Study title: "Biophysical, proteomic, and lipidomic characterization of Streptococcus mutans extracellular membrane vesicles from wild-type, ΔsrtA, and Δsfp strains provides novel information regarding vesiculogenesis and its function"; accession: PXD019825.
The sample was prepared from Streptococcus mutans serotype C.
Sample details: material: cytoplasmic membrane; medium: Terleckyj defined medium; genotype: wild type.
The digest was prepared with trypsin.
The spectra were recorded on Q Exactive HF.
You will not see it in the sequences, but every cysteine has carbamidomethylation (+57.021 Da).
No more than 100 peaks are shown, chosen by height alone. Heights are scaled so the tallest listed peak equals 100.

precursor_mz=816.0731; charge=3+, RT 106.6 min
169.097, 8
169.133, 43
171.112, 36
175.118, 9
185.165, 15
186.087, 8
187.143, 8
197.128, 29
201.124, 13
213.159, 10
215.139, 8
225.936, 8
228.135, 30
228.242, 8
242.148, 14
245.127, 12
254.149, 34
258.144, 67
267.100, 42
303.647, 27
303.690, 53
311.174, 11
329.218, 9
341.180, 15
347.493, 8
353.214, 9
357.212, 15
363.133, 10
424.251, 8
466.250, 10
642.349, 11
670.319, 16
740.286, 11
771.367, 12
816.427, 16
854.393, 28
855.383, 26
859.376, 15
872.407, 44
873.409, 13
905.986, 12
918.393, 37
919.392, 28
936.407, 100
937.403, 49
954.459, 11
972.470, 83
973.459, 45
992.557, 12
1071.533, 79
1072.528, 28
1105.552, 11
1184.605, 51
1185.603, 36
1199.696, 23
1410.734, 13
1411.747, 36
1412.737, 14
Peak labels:
267.100 → y2
740.286 → y8
936.407 → y10
258.144 → b3
357.212 → b4
859.376 → b9
972.470 → b10
1071.533 → b11
1184.605 → b12
1411.747 → b15
363.133 → y3-H2O
872.407 → y10-CH4SO
918.393 → y10-H2O
954.459 → b10-H2O
329.218 → a4
169.133 → int(VP-CO)
171.112 → int(GL)
185.165 → int(LV-CO)
197.128 → int(VP)
213.159 → int(LV)
228.135 → int(NI)
254.149 → int(GVP)
341.180 → int(PVGS)
873.409 → y10-CH4SO 13C
919.392 → y10-H2O 13C
937.403 → y10 13C
1072.528 → b11 13C
1185.603 → b12 13C
Plausible peptides: {"SGLVESGDNIVIVAGVPVGSGGTNTM[Oxidation]": "highly likely"}
Mods: oxidation on M26 | Molecular formula: C102H172N28O39S | Theoretical neutral mass: 2445.2057 Da | Protein match: Pyruvate kinase (pyk, A0AAX1K3G1) | Protein positions: 469-494 | Taxon: Streptococcus mutans | Specificity: one end was not made by the enzyme